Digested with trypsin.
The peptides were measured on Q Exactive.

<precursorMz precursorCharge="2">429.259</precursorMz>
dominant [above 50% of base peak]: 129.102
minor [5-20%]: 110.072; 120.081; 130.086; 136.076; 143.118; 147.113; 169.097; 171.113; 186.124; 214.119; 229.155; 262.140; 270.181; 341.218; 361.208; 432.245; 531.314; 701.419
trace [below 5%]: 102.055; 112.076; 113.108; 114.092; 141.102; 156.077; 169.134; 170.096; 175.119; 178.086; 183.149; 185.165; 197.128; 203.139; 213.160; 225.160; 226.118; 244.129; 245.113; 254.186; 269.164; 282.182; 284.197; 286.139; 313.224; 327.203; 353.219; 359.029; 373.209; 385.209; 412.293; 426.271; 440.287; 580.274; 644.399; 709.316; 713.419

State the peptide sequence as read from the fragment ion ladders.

The precursor appears at m/z 429.259 with charge 2+; its neutral mass is 856.503 Da.

y ladder, starting at 19.018 for water plus a proton, read from the C-terminus:
y1 147.113: +128.095 = K
y2 262.140: +115.027 = D
y3 361.208: +99.068 = V
y4 432.245: +71.037 = A
y5 531.314: +99.069 = V
y6 644.399: +113.085 = L/I
y7 701.419: +57.020 = G
MH+ - last y ion: 156.09 = V with the terminal +57.02

The b-ion series, read from the N-terminus, with a start of 1.007 (one proton):
b2 214.119: +213.112 = possibly G + R, or N + V
b3 327.203: +113.084 = L/I
b4 426.271: +99.068 = V

The peptide in the match is [Carbamidomethyl]-VGLVAVDK, at 856.502 Da by calculation. Note that the steps do not separate L from I.

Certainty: 90%
Explained peaks: a1 129.102, y1-NH3 130.086, int. GL-CO 143.118, y1 147.113, int. GL 171.113, int. LV-CO 185.165, a2 186.124, int. LV 213.160, b2 214.119, y2-H2O 244.129, y2-NH3 245.113, y2 262.140, int. GLV 270.181, int. LVA 284.197, int. AVD 286.139, b3 327.203, int. GLVA 341.218, y3 361.208, int. VAVD 385.209, b4 426.271, y4 432.245, y5 531.314, y6 644.399, y7 701.419